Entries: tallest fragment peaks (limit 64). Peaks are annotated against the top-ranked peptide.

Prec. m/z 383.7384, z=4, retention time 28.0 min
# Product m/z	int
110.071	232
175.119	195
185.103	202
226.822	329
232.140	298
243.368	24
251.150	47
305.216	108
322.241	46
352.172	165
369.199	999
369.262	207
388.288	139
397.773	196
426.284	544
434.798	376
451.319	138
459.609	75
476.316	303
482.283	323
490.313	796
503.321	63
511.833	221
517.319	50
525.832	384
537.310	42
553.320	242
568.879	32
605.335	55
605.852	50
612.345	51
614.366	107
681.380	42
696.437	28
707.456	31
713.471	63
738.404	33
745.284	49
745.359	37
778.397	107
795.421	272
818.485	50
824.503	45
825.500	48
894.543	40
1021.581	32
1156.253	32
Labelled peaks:
y(1)	175.12
y(2)	232.14
y(3)	369.20
y(3)^2	185.10
y(4)	482.28
y(5)	553.32
y(6)	681.38
y(7)	738.40
y(8)	795.42
b(1)^2	369.26
b(2)^2	397.77
b(3)^2	426.28
b(4)^2	490.31
b(5)^2	525.83
y(3)-17	352.17
y(8)-17	778.40
b(5)-17^2	517.32
int(LH)	251.15
immonium H	110.07
whole tag	305.22
Matches: {"(+304.21)-K(+304.21)GGQALHGR": 0.99}
PTMs: a TMTpro tag on the N-terminus and a TMTpro tag on K1
Molecular formula: C54[13C]14H116N18[15N]4O17
Explained intensity: 68%
Bonds covered: 8 of 8
Residues whose order the peaks leave open: none

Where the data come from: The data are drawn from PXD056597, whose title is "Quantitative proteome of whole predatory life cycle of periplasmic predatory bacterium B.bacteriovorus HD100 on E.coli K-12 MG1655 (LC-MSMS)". The sample analysed here came from Bdellovibrio bacteriovorus HD100. The sample: strain: HD100 and K-12 MG1655; material: cell pellet; genotype: wild type; medium: Ca/HEPES buffer. Digestion: trypsin. Acquisition instrument: Orbitrap Fusion Lumos.